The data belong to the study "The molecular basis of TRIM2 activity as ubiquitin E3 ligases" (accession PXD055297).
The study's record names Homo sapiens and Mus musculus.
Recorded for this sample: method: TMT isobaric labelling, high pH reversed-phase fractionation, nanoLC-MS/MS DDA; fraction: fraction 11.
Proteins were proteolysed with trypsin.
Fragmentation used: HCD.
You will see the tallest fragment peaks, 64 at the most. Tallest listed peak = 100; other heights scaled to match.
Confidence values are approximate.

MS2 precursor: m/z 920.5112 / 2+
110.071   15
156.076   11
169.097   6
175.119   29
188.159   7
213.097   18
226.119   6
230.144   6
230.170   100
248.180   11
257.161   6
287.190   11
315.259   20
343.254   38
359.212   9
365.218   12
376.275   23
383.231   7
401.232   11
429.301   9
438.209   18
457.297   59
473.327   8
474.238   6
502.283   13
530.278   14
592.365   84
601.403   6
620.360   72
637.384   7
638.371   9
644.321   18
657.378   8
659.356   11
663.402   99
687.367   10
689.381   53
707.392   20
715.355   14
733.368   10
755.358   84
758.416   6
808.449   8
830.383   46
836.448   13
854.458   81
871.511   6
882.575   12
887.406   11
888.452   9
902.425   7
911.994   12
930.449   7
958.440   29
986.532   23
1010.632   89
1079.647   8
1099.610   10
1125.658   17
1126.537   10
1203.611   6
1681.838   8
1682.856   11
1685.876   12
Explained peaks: y1 = 175.119, y5 = 601.403, y8 = 882.575, y10 = 1010.632, y11 = 1125.658, b1 = 287.190, b2 = 401.232, b3 = 530.278, b4 = 644.321, b5 = 715.355, b6 = 830.383, b7 = 887.406, b8 = 958.440, b10 = 1126.537, y2-NH3 = 257.161, a3 = 502.283, a8 = 930.449, precursor-NH3(2+) = 911.994, internal GAP = 226.119, internal PAIT = 383.231, intact tag = 230.170
Top candidate: [TMT6plex]-GNENAN[Deamidated]GAPAITLLVR (99%)
Molecular formula: C76[13C]4H135N22[15N]O26 | Explained intensity: 33% | Bond coverage: 11 of 15 | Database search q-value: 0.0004 | Measured neutral mass: 1839.008 Da | Order taken from the database: P9-A10, T12-V15